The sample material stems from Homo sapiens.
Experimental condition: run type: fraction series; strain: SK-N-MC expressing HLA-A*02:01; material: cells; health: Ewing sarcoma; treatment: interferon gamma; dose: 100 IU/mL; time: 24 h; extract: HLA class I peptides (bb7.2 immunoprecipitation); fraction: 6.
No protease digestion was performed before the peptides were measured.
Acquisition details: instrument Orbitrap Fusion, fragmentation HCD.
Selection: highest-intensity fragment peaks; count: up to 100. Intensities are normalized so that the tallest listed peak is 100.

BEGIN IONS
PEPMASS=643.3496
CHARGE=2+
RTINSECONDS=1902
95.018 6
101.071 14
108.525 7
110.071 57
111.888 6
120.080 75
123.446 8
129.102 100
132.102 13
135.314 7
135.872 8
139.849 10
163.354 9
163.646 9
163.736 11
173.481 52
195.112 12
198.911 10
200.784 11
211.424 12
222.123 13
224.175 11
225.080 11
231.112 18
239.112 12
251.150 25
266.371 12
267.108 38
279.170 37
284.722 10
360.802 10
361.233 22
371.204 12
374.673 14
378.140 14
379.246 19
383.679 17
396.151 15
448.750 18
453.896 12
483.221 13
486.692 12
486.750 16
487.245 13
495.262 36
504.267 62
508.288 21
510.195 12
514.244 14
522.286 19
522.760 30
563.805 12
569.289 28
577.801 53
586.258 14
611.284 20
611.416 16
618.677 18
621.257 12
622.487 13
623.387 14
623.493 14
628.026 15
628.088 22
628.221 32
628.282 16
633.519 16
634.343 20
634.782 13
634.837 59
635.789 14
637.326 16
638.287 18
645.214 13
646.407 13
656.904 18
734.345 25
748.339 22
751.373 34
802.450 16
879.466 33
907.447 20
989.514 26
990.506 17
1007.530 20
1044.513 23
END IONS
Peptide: KLHEENKQFL (very strong)
Monoisotopic mass: 1284.6826 Da; Precursor mass error: +1.6 ppm; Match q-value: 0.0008; Source protein: Large subunit GTPase 1 homolog (LSG1, Q9H089); Protein positions: 102-111; Measured neutral mass: 1284.685 Da; Order taken from the database: K1-L2
Peak assignments:
132.102	y1
279.170	y2
907.447	y7
1044.513	y8
522.760	y8²⁺
379.246	b3
508.288	b4
637.326	b5
751.373	b6
879.466	b7
1007.530	b8
504.267	b8²⁺
577.801	b9²⁺
514.244	y8-NH3²⁺
224.175	b2-H2O
361.233	b3-H2O
734.345	b6-NH3
989.514	b8-H2O
990.506	b8-NH3
495.262	b8-H2O²⁺
569.289	b9-NH3²⁺
634.343	parent-H2O²⁺
634.837	parent-NH3²⁺
239.112	internal-HE-CO
251.150	internal-LH
267.108	internal-HE
371.204	internal-NKQ
378.140	internal-HEE-H2O
396.151	internal-HEE
510.195	internal-HEEN
101.071	Q immonium
110.071	H immonium
120.080	F immonium